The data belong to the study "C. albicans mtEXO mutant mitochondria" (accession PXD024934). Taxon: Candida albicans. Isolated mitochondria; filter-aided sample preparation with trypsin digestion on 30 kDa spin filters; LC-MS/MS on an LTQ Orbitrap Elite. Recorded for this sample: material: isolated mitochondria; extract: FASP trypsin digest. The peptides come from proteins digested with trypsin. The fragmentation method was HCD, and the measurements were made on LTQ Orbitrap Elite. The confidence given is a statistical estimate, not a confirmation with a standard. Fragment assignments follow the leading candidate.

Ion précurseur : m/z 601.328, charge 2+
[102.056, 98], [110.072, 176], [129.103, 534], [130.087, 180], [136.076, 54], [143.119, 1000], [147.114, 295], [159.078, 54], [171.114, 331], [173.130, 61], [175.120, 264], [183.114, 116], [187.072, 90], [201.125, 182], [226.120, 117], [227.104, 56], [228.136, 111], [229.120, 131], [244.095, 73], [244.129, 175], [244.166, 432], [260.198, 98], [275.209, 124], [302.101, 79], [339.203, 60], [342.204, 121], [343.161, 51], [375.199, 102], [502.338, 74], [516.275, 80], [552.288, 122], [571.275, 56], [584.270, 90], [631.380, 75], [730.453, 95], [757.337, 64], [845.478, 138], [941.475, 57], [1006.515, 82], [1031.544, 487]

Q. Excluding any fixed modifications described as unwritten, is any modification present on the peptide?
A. No modification to report.

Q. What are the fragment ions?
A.
147.11,y1
275.21,y2
502.34,y4
631.38,y5
730.45,y6
845.48,y7
1031.54,y9
516.28,y9++
171.11,b2
228.14,b3
571.28,b6
129.10,y1-H2O
130.09,y1-NH3
143.12,a2
159.08,internal-GE-CO
187.07,internal-GE
201.13,internal-VE-CO
229.12,internal-VE
244.10,internal-EN
302.10,internal-GED
343.16,internal-VEN
102.06,E immonium

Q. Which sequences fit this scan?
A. AVGEDVENIKK [99%]

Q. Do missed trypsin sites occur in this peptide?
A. Cleavage did not occur after K10; the total is 1.

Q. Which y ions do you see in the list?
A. y1, y2, y4, y5, y6, y7 and y9.

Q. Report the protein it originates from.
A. Acetyl-coenzyme A synthetase 1 (ACS1, O94049), residues 592 to 602 (other genes whose proteins hold it: 1).

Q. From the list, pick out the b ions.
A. b2, b3 and b6.